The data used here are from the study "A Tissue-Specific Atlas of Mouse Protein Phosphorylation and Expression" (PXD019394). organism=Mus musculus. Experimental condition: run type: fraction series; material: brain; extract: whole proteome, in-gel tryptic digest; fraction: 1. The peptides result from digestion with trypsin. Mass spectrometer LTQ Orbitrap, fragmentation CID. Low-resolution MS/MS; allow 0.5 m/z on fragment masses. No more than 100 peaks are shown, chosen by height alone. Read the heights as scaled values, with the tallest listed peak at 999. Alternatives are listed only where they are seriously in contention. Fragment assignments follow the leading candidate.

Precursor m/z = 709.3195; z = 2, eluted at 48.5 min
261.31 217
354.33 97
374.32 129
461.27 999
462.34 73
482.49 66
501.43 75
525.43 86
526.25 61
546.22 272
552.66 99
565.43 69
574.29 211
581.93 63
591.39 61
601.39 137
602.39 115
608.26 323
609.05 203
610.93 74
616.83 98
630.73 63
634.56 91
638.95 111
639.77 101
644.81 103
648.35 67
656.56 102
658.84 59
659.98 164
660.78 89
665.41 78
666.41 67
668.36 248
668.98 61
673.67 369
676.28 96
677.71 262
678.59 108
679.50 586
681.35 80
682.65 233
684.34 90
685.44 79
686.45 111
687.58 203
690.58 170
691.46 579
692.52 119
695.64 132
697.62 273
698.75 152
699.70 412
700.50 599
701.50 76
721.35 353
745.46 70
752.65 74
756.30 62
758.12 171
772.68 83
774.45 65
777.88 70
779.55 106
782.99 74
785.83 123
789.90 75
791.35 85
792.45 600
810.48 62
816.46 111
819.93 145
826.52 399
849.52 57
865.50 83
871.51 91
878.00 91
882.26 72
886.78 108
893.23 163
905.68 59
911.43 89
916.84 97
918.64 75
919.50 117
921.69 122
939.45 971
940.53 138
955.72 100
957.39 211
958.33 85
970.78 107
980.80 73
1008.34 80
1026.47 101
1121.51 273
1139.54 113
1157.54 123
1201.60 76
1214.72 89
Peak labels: 261.31 y2 +NK | 374.32 y3 +I | 461.27 y4 +S | 608.26 y5 +F | 679.50 y6 +A | 826.52 y7 +M(+15.99) | 939.45 y8 +I | 1201.60 y10 +DM(+15.99) | 601.39 y10++ | 644.81 y11++ +S | 810.48 b7 | 957.39 b8 +F | 1157.54 b10 +SI | 591.39 y5-NH3 | 574.29 b5-H2O | 721.35 b6-H2O | 792.45 b7-H2O | 1026.47 b9-H2O | 1139.54 b10-H2O | 700.50 parent-H2O++ | 462.34 y4 iso1 | 940.53 y8 iso1 | 958.33 b8 iso1
Proposed peptide: ESDM(+15.99)IM(+15.99)AFSINK
Conf.: 0.99
Modified residues: oxidation on M4 and oxidation on M6; Formula: C59H96N14O22S2; Monoisotopic mass: 1416.6265 Da; Precursor mass error: -1.4 ppm; Explained intensity: 41%; Backbone bonds with an ion: 9 of 11; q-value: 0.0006; Protein match: DmX-like protein 2 (Dmxl2, Q8BPN8); Protein positions: 2655-2666; Protein's organism: Mus musculus; Neutral mass: 1416.624 Da; Residues whose order the peaks leave open: D3-M4, N11-K12